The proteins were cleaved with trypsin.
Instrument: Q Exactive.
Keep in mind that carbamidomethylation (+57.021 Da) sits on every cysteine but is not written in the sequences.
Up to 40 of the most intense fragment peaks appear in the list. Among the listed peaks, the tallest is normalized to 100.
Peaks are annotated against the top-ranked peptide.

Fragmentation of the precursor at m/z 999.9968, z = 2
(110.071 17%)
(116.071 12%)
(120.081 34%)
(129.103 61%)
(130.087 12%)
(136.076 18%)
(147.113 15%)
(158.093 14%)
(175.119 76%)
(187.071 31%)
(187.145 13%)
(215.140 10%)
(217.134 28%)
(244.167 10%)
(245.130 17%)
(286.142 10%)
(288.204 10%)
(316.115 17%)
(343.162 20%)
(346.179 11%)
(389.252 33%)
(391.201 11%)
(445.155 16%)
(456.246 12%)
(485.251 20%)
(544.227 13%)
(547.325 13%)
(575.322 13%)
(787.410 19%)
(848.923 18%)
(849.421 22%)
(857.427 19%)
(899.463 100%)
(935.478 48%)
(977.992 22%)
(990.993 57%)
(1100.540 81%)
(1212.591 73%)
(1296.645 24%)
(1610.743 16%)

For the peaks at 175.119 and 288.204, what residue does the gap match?
Observed difference: 113.085. Matching residue: leucine or isoleucine (L/I). Residue mass: 113.084.

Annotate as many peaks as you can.
y7 at 899.463; b10 at 1100.540; y1 at 175.119; y10 at 1212.591; prec-H2O 2+ at 990.993; y16 2+ at 935.478; imm(F) at 120.081; y3 at 389.252; b2 at 187.071; internal PF-CO at 217.134; y14-NH3 2+ isotope at 849.421; b7 at 787.410; y14 2+ at 857.427; y14-NH3 2+ at 848.923; imm(Y) at 136.076; internal PF at 245.130; b14 at 1610.743; y1-NH3 at 158.093; internal TL-CO at 187.145; internal PFT at 346.179; y2 at 288.204; b3 at 286.142; internal TL at 215.140

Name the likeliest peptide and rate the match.
* EGVPFTRPTDYFAETLR	high

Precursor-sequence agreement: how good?
Against the calculated m/z of 999.9996, the error is -2.8 ppm.

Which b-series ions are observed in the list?
b2, b3, b7, b10 and b14.

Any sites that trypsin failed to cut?
Count: 0.